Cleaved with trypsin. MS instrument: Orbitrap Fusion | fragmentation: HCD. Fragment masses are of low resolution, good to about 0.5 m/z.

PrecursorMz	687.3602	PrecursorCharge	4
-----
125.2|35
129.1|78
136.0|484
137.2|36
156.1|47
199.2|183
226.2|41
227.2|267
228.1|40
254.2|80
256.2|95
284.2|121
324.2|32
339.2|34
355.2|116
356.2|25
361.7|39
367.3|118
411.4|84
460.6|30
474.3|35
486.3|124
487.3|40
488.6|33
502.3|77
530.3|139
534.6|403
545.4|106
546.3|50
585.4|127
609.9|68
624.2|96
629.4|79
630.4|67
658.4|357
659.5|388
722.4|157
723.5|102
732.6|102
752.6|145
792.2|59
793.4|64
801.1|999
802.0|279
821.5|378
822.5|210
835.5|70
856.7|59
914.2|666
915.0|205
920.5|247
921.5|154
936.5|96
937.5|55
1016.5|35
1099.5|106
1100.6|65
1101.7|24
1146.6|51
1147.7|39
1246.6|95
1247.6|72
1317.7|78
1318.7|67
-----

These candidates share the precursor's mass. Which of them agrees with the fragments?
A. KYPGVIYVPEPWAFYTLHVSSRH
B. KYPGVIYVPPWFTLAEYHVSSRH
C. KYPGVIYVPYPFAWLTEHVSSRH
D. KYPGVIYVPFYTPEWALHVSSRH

Candidate A.

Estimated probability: 0.99
Ion assignments: 156.1 -> y1 +H, 486.3 -> y4 +SSR, 585.4 -> y5 +V, 722.4 -> y6 +H, 361.7 -> y6++, 835.5 -> y7 +L, 936.5 -> y8 +T, 1099.5 -> y9 +Y, 1246.6 -> y10 +F, 624.2 -> y10++, 1317.7 -> y11 +A, 659.5 -> y11++, 752.6 -> y12++ +W, 801.1 -> y13++ +P, 534.6 -> y13+++, 914.2 -> y15++ +PE, 545.4 -> b5, 658.4 -> b6 +I, 821.5 -> b7 +Y, 411.4 -> b7++, 920.5 -> b8 +V, 1146.6 -> b10 +PE, 136.0 -> Y immonium, 487.3 -> y4 isotope, 546.3 -> b5 isotope, 822.5 -> b7 isotope, 921.5 -> b8 isotope, 937.5 -> y8 isotope, 1100.6 -> y9 isotope, 1147.7 -> b10 isotope, 1247.6 -> y10 isotope, 1318.7 -> y11 isotope